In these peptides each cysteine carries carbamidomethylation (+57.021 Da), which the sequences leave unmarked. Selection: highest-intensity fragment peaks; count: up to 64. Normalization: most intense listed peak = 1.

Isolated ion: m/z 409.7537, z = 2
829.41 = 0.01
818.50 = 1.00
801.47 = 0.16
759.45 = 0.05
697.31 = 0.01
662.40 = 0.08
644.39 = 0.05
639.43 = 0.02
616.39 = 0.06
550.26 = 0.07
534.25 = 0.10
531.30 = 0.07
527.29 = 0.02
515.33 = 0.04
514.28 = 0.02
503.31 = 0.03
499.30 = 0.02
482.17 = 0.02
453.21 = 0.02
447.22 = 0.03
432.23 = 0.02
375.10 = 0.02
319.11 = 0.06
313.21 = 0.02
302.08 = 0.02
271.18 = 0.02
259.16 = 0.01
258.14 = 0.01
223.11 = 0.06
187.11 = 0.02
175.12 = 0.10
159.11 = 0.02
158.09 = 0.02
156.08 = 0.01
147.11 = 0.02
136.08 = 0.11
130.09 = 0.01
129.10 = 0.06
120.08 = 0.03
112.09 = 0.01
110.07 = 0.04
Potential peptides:
1) RFGAVLR [99%]
Mods: none
Calculated monoisotopic mass: 817.4923 Da
Backbone bonds with an ion: 5 of 6
Observed mass: 817.493 Da
Residues whose order the peaks leave open: G3-A4
Peak labels:
829.41 = 0.01 n/a
818.50 = 1.00 precursor
801.47 = 0.16 n/a
759.45 = 0.05 n/a
697.31 = 0.01 n/a
662.40 = 0.08 y6
644.39 = 0.05 b6
639.43 = 0.02 n/a
616.39 = 0.06 a6
550.26 = 0.07 n/a
534.25 = 0.10 n/a
531.30 = 0.07 b5
527.29 = 0.02 n/a
515.33 = 0.04 y5
514.28 = 0.02 b5-NH3
503.31 = 0.03 a5
499.30 = 0.02 n/a
482.17 = 0.02 n/a
453.21 = 0.02 n/a
447.22 = 0.03 n/a
432.23 = 0.02 b4
375.10 = 0.02 n/a
319.11 = 0.06 n/a
313.21 = 0.02 n/a
302.08 = 0.02 n/a
271.18 = 0.02 y2-NH3
259.16 = 0.01 n/a
258.14 = 0.01 n/a
223.11 = 0.06 n/a
187.11 = 0.02 n/a
175.12 = 0.10 y1
159.11 = 0.02 n/a
158.09 = 0.02 y1-NH3
156.08 = 0.01 n/a
147.11 = 0.02 n/a
136.08 = 0.11 n/a
130.09 = 0.01 n/a
129.10 = 0.06 n/a
120.08 = 0.03 F immonium
112.09 = 0.01 R-NH3 immonium
110.07 = 0.04 n/a

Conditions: Protein digestion was performed with trypsin. Data acquired on Orbitrap Exploris 480.